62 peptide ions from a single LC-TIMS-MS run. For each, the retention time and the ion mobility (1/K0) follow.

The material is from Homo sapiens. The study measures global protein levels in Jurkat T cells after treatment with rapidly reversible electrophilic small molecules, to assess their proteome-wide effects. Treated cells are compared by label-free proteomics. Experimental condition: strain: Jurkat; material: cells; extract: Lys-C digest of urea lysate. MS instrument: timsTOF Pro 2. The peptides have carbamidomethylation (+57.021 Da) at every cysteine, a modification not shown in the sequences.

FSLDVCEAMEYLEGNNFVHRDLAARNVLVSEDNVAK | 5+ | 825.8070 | 46.0 min | 1.012
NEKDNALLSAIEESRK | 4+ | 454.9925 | 29.6 min | 0.802
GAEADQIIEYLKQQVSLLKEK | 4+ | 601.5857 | 47.2 min | 0.853
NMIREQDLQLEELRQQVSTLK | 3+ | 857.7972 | 36.0 min | 1.067
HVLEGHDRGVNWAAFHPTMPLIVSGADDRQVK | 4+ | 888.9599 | 34.1 min | 1.101
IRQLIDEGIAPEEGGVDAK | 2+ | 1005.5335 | 29.1 min | 1.176
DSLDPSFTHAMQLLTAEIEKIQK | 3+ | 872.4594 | 52.5 min | 1.087
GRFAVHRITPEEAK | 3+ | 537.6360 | 18.4 min | 0.865
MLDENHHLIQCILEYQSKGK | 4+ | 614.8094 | 33.9 min | 0.902
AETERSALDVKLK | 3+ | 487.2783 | 21.7 min | 0.798
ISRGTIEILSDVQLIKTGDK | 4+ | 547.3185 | 36.7 min | 0.858
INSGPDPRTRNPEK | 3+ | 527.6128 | 14.2 min | 0.739
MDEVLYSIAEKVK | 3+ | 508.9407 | 36.2 min | 0.816
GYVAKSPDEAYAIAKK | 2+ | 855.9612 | 21.8 min | 1.085
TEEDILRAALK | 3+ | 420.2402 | 31.6 min | 0.729
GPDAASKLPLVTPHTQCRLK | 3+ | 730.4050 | 24.8 min | 0.989
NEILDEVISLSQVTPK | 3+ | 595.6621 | 47.9 min | 0.890
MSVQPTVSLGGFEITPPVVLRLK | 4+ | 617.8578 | 46.7 min | 0.888
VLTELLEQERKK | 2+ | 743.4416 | 25.9 min | 1.052
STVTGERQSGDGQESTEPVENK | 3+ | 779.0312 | 15.9 min | 0.893
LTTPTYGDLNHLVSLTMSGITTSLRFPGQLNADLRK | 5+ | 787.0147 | 47.6 min | 1.040
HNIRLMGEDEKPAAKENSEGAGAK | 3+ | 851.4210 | 17.1 min | 1.042
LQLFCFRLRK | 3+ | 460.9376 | 33.5 min | 0.735
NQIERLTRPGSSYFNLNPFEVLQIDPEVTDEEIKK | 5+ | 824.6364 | 45.0 min | 1.032
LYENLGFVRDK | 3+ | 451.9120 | 29.0 min | 0.762
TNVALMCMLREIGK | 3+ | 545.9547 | 40.6 min | 0.837
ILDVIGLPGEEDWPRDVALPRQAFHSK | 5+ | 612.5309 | 40.3 min | 0.931
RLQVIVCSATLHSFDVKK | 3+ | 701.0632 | 29.5 min | 0.978
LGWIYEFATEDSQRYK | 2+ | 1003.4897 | 39.1 min | 1.237
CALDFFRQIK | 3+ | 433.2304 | 36.2 min | 0.765
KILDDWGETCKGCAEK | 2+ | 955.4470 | 23.4 min | 1.131
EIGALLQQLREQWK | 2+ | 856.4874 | 42.6 min | 1.124
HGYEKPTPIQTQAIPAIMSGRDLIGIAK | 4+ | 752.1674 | 37.1 min | 1.037
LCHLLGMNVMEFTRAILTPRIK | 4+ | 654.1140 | 46.0 min | 0.901
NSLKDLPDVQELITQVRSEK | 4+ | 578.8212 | 40.1 min | 0.871
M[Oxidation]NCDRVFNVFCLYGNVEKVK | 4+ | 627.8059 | 38.2 min | 0.898
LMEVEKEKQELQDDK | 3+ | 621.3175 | 21.8 min | 0.871
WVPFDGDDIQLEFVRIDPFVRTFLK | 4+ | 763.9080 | 54.1 min | 0.989
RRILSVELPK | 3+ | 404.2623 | 25.9 min | 0.786
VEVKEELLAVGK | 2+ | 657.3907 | 28.5 min | 0.972
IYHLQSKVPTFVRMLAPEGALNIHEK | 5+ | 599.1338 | 36.1 min | 0.942
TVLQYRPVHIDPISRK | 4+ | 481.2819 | 26.4 min | 0.800
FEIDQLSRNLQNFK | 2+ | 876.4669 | 37.9 min | 1.123
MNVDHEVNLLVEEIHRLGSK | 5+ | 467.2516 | 43.3 min | 0.788
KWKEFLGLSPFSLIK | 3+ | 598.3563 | 42.6 min | 0.877
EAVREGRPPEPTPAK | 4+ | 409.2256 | 15.6 min | 0.777
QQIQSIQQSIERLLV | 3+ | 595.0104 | 48.3 min | 0.869
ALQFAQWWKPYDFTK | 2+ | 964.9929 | 43.4 min | 1.203
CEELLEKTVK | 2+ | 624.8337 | 22.2 min | 0.942
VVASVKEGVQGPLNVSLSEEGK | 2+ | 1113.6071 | 30.5 min | 1.263
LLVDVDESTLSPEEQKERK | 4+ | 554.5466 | 28.2 min | 0.847
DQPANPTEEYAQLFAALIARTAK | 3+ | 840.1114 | 53.3 min | 1.039
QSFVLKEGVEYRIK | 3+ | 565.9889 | 27.8 min | 0.856
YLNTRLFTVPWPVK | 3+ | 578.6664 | 42.2 min | 0.844
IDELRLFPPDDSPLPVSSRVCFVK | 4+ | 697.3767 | 40.9 min | 0.985
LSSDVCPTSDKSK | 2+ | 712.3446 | 15.7 min | 0.949
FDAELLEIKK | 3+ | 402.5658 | 31.5 min | 0.724
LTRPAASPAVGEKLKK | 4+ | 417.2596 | 17.5 min | 0.791
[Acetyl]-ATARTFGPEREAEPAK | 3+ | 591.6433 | 21.7 min | 0.864
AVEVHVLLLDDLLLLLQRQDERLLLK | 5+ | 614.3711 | 56.6 min | 0.887
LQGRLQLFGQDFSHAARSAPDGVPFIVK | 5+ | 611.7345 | 38.6 min | 0.999
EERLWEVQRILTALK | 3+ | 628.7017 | 42.1 min | 0.901